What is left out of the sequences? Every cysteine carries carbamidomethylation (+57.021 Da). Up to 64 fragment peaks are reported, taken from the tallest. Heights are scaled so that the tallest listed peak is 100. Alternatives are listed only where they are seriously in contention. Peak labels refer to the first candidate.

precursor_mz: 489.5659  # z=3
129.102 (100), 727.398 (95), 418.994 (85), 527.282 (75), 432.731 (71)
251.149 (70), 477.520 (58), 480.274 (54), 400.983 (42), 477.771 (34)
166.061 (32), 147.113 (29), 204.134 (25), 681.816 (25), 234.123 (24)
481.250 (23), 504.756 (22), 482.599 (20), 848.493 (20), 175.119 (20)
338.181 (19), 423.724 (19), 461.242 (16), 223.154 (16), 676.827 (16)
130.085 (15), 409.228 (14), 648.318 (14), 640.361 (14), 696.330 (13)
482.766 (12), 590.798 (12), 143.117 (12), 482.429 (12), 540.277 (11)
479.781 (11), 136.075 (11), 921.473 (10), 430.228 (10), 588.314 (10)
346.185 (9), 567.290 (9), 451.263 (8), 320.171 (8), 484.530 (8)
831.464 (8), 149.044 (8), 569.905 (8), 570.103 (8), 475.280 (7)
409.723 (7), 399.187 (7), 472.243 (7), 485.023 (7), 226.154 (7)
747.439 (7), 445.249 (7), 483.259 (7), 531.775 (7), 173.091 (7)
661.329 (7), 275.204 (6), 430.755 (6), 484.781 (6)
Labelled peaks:
  175.119 y1+
  567.290 y5+
  696.330 y6+
  921.473 y8+
  461.242 y8++
  504.756 y9++
  540.277 y10++
  590.798 y11++
  648.318 y12++
  676.827 y13++
  136.075 imm. Y
Interpretation: NGDTASPKEYTAGR
Match confidence: good, 90%
Runners-up: n/a
Modified residues: none; Intensity explained: 11%; Bonds covered: 9 of 13; Source protein: Protein disulfide-isomerase (P4HB, P07237); Residues: 107-120; Species: Homo sapiens; Precursor neutral mass: 1465.676 Da; Residues whose order the peaks leave open: P7-K8, Y10-G13
Looks chimeric with: IHSLPPEGK (2+), giving y1+ 147.113, y2+ 204.134, b2+ 251.149, b3+ 338.181, y4+ 430.228, b4+ 451.263, y5+ 527.282, y6+ 640.361, y7+ 727.398

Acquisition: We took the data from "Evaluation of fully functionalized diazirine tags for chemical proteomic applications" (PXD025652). Sample species: Homo sapiens. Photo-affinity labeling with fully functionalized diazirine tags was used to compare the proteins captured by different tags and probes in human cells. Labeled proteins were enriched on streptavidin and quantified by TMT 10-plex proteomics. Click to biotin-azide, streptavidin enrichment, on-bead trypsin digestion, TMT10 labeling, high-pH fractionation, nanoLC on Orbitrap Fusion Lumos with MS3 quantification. Digestion: trypsin. Instrument = Orbitrap Fusion Lumos; fragmentation = HCD.